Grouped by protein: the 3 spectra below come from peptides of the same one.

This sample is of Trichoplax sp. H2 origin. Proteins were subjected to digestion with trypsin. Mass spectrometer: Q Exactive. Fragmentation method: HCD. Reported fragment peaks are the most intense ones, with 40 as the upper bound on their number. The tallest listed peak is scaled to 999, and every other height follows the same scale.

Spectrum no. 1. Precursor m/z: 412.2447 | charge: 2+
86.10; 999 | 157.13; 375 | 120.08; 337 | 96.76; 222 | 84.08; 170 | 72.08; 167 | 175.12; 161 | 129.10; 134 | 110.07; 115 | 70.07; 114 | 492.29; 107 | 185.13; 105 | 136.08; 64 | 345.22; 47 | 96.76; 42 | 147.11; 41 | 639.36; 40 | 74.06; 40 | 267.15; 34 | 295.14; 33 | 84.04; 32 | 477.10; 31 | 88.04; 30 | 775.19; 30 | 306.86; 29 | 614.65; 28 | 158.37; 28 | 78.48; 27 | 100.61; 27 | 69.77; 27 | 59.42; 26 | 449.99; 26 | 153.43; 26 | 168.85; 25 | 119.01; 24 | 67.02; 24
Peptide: AIFFVAR (probable, 90%)
Labelled peaks: 72.08 V immonium; 86.10 L/I immonium; 120.08 F immonium; 157.13 a2; 175.12 y1; 185.13 b2; 267.15 int. FF-CO; 295.14 int. FF; 345.22 y3; 492.29 y4; 639.36 y5

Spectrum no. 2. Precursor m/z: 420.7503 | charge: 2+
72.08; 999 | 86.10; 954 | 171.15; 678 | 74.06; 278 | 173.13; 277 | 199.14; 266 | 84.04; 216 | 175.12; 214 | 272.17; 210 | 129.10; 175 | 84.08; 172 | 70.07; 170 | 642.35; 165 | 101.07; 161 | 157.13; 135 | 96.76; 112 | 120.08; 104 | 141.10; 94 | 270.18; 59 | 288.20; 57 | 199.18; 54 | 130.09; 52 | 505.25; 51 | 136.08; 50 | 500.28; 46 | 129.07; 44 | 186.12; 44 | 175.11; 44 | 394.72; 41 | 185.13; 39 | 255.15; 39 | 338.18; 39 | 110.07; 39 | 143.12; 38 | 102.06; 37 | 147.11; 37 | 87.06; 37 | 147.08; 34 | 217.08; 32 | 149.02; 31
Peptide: VVAAVEPR (confident, 99%)
Labelled peaks: 70.07 P immonium; 72.08 V immonium; 84.04 E-H2O immonium; 102.06 E immonium; 171.15 a2; 175.12 y1; 199.14 b2; 255.15 y2-NH3; 270.18 b3; 272.17 y2; 500.28 y4; 642.35 y6

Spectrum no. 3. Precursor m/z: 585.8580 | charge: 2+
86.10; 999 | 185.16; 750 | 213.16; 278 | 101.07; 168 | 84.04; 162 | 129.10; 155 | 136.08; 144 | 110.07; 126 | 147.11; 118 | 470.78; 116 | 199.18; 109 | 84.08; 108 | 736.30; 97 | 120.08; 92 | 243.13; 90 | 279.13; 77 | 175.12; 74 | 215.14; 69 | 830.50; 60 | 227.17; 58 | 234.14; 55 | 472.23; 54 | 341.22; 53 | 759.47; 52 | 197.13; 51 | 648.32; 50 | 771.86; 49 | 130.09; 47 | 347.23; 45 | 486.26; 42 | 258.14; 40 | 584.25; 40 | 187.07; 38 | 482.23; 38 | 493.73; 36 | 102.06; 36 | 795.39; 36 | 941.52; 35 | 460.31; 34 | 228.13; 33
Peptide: LVQAGEIIISK (confident, 99%)
Labelled peaks: 84.04 E-H2O immonium; 84.08 K-NH3 immonium; 86.10 L/I immonium; 101.07 Q immonium; 102.06 E immonium; 129.10 y1-H2O; 130.09 y1-NH3; 147.11 y1; 185.16 a2; 187.07 int. GE; 199.18 int. II-CO; 213.16 b2; 215.14 int. EI-CO; 227.17 int. II; 228.13 int. VQ; 234.14 y2; 243.13 int. EI; 341.22 b3; 347.23 y3; 460.31 y4; 470.78 y9-H2O++; 830.50 y8; 941.52 y9-NH3

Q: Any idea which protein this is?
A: Cyclic nucleotide-binding domain-containing protein (TRIADDRAFT_55492, B3RV15, Trichoplax adhaerens).

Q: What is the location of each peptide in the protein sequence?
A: VVAAVEPR (179-186), AIFFVAR (203-209), LVQAGEIIISK (337-347).

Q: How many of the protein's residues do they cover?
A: 6% of the sequence (26 out of 443 residues).